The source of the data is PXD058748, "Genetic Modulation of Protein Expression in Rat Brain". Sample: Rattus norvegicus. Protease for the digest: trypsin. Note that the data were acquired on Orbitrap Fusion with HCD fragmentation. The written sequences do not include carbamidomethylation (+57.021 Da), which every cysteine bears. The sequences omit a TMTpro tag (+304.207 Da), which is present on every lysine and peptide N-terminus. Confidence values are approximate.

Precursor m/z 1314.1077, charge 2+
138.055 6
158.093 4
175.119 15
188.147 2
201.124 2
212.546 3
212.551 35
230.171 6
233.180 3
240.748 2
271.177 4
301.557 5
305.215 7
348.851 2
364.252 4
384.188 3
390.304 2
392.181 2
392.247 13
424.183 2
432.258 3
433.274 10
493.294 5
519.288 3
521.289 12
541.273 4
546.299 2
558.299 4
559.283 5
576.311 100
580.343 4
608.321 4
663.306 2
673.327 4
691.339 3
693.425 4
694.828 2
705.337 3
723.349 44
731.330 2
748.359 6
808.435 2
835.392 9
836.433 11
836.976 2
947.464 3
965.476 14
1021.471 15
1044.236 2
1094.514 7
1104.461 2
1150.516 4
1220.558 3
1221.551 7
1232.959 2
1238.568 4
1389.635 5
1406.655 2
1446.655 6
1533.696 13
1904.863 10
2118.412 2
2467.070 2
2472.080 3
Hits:
- SESDLEESGPAAEWSGDGSGSLR	very strong
Precursor error: +2.0 ppm | Share of listed intensity explained: 76% | Bond coverage: 19 of 22 | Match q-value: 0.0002 | Neutral mass: 2626.201 Da | Residues whose order the peaks leave open: P10-A11, G20-L22
Peak annotations: 576.311 y6, 723.349 b4, 1021.471 y10, 175.119 y1, 965.476 b6, 1533.696 y16, 392.247 b1, 521.289 b2, 836.433 b5, 1904.863 y19, 835.392 y9, 305.215 intact tag, 1094.514 b7, 1221.551 y12, 1446.655 y15, 748.359 y8, 1389.635 y14, 559.283 y6-NH3, 493.294 a2, 558.299 y6-H2O, 158.093 y1-NH3, 364.252 a1, 608.321 b3, 1238.568 b9, 271.177 y2-NH3, 673.327 y7-H2O, 1150.516 y11, 432.258 y4, 947.464 b6-H2O, 519.288 y5, 705.337 b4-H2O, 691.339 y7, 1220.558 b9-H2O, 1406.655 b11, 808.435 a5, 201.124 internal SL, 731.330 y8-NH3